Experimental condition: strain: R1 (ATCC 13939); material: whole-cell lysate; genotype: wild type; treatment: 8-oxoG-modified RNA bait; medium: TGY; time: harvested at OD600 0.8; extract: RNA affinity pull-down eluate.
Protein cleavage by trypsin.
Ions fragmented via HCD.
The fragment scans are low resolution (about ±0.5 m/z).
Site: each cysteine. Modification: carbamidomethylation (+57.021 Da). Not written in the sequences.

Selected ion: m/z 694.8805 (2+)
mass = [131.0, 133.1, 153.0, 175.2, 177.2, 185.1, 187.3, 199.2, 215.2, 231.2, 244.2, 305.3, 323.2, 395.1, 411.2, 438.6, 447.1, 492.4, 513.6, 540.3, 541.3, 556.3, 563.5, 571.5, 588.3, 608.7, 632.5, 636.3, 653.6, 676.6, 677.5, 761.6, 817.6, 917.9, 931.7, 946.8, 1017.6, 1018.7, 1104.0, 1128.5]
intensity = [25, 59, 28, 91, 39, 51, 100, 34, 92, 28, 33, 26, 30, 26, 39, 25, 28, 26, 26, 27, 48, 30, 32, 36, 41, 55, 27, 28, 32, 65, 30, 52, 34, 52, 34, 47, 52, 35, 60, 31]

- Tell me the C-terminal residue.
  Arginine (R)

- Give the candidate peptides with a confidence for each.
  DVAGDGLVVAFGLR
Confidence in the match: 99%

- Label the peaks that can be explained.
  y1+: 175.2
y4+: 492.4
y5+: 563.5
y7+: 761.6
y9+: 931.7
y11+: 1104.0
b2+: 215.2
a2+: 187.3